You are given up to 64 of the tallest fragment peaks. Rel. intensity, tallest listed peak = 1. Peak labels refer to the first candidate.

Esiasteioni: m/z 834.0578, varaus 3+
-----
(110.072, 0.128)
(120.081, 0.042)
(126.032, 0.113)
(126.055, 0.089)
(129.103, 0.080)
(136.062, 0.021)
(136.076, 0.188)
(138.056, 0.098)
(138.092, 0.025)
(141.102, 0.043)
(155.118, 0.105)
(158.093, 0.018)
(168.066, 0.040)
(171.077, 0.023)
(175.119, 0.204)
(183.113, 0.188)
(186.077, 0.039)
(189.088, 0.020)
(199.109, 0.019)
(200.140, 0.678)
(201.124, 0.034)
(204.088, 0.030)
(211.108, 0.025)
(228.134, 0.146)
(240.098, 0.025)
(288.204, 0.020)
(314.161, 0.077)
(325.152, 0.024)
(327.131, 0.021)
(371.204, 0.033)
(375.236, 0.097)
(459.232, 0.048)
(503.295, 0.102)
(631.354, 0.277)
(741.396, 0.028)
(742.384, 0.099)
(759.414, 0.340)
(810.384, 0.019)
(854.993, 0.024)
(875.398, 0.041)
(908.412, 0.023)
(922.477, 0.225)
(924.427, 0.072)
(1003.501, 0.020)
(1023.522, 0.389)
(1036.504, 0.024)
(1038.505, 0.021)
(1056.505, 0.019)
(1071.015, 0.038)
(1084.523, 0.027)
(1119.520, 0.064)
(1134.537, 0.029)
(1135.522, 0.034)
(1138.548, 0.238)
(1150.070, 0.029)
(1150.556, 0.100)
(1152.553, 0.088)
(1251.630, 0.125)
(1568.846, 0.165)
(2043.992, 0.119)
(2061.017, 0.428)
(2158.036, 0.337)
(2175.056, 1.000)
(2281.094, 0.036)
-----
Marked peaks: 136.076 is imm. Y, 158.093 is y(1)-NH3, 175.119 is y(1), 183.113 is internal-SL-H2O, 200.140 is a(2), 201.124 is internal-SL, 211.108 is b(2)-NH3, 228.134 is b(2), 288.204 is y(2), 325.152 is b(3)-NH3, 371.204 is y(6)-H2O++, 375.236 is y(3), 503.295 is y(4), 631.354 is y(5), 741.396 is y(6)-H2O, 742.384 is y(6)-NH3, 759.414 is y(6), 922.477 is y(7), 1023.522 is y(8), 1138.548 is y(9), 1251.630 is y(10), 2061.017 is y(18)-H3PO4, 2175.056 is y(19)-H3PO4
Call: NLNGNNRLS[Phospho]ADLDTYQQQSLR
Estimated confidence: near certain, 99%
Runners-up: nothing close
Theoretical neutral mass: 2499.1503 Da | Precursor error: +0.5 ppm | Share of listed intensity explained: 67% | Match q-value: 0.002 | Species: Exaiptasia diaphana | Measured neutral mass: 2499.152 Da | Order taken from the database: N1-L2, N3-D11

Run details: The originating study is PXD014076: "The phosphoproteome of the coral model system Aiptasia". The sample was sourced from Exaiptasia diaphana. Cleavage enzyme: trypsin. The peak lists were processed by MaxQuant, which moves fragments of known charge to their 1+ m/z.